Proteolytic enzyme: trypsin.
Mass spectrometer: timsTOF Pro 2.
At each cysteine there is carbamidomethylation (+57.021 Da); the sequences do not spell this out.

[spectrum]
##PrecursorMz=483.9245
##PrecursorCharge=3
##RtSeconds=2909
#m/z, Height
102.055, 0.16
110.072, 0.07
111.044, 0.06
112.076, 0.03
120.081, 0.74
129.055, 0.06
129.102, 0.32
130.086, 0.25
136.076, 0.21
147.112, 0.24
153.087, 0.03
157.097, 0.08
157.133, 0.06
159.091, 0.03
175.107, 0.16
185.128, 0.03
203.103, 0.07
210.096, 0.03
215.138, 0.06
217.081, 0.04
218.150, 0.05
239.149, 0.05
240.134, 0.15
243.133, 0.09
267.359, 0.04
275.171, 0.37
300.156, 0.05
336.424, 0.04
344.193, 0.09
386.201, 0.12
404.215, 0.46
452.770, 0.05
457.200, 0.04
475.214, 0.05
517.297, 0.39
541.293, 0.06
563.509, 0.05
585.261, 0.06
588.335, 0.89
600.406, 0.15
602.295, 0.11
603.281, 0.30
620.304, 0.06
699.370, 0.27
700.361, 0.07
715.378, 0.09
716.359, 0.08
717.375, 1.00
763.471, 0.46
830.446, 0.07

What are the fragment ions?
102.055 = immonium E, 120.081 = b2-H2O++, 129.102 = y1-H2O, 130.086 = y1-NH3, 147.112 = y1, 157.133 = AL-CO internal, 185.128 = AL internal, 215.138 = LE-CO internal, 217.081 = SE internal, 218.150 = y2, 239.149 = b2-H2O, 240.134 = b2-NH3, 243.133 = LE internal, 275.171 = y3, 300.156 = LEG internal, 344.193 = b3, 386.201 = y4-H2O, 404.215 = y4, 517.297 = y5, 588.335 = y6, 602.295 = b5-H2O, 603.281 = b5-NH3, 620.304 = b5, 699.370 = y7-H2O, 715.378 = b6-H2O, 716.359 = b6-NH3, 717.375 = y7

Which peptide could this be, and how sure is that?
QKSEFLEALEGAK, 99%

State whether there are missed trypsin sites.
Yes, 1; the enzyme did not cut after K2.

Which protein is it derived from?
Uncharacterized protein (GSPATT00001876001, A0D718), residues 175 to 187 (shared; other genes: 1).

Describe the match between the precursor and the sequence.
The theoretical m/z is 483.9243, which gives an error of +0.4 ppm.